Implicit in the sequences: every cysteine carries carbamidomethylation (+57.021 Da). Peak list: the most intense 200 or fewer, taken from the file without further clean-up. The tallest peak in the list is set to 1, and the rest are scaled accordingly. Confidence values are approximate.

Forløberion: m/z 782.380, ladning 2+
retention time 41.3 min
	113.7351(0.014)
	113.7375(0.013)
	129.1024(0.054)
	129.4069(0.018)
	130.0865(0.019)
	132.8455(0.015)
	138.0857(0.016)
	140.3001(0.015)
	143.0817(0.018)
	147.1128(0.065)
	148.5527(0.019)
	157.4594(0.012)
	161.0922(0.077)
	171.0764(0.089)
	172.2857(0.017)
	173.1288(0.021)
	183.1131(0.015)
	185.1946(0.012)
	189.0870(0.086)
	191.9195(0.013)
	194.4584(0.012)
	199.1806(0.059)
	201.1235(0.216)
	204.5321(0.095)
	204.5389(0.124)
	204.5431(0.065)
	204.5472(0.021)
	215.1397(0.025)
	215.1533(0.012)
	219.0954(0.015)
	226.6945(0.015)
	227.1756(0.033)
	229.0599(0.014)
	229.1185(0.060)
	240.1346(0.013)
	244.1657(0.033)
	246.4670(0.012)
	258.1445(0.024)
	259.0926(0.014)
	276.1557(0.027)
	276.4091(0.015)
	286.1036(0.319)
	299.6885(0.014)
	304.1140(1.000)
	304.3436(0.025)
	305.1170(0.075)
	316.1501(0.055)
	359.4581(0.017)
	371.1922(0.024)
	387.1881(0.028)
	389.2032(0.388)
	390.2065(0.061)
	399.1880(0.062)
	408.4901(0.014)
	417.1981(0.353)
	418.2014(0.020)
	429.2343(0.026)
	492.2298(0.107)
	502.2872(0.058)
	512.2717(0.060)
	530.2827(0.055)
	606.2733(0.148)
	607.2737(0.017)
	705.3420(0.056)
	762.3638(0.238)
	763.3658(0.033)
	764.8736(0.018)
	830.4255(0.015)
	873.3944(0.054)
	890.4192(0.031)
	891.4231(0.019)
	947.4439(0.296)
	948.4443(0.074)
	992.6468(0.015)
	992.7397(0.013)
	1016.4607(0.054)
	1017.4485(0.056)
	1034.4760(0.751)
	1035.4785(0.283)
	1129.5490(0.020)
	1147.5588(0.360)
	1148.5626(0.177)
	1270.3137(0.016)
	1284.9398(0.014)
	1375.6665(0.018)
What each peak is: 147.1128 (y1 +K); 276.1557 (y2 +E); 492.2298 (y4 +SE); 606.2733 (y5 +N); 705.3420 (y6 +V); 762.3638 (y7 +G); 890.4192 (y8 +Q); 947.4439 (y9 +G); 1034.4760 (y10 +S); 1147.5588 (y11 +I); 1375.6665 (y13 +DI); 189.0870 (b2 +TS); 304.1140 (b3 +D); 417.1981 (b4 +I); 530.2827 (b5 +I); 129.1024 (y1-H2O); 130.0865 (y1-NH3); 258.1445 (y2-H2O); 387.1881 (y3-H2O); 873.3944 (y8-NH3); 1016.4607 (y10-H2O); 1017.4485 (y10-NH3); 1129.5490 (y11-H2O); 171.0764 (b2-H2O); 286.1036 (b3-H2O); 399.1880 (b4-H2O); 512.2717 (b5-H2O); 161.0922 (a2); 389.2032 (a4); 502.2872 (a5); 173.1288 (int. IS-CO); 183.1131 (int. IS-H2O); 199.1806 (int. II-CO); 201.1235 (int. IS); 227.1756 (int. II); 229.1185 (int. DI); 259.0926 (int. EE); 316.1501 (int. SDI); 429.2343 (int. SDII); 305.1170 (b3 13C); 390.2065 (a4 13C); 418.2014 (b4 13C); 607.2737 (y5 13C); 763.3658 (y7 13C); 891.4231 (y8 13C); 948.4443 (y9 13C); 1035.4785 (y10 13C); 1148.5626 (y11 13C)
Possible sequences:
- TSDIISGQGVNSEEK | 99%
Monoisotopic mass: 1562.7424 Da
Intensity explained: 88%
Bonds covered: 12 of 14
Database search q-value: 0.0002
Neutral mass: 1562.745 Da
Stretches of unproven order: T1-S2, S12-E13

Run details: Proteolytic enzyme: trypsin. For these measurements the instrument was Q Exactive.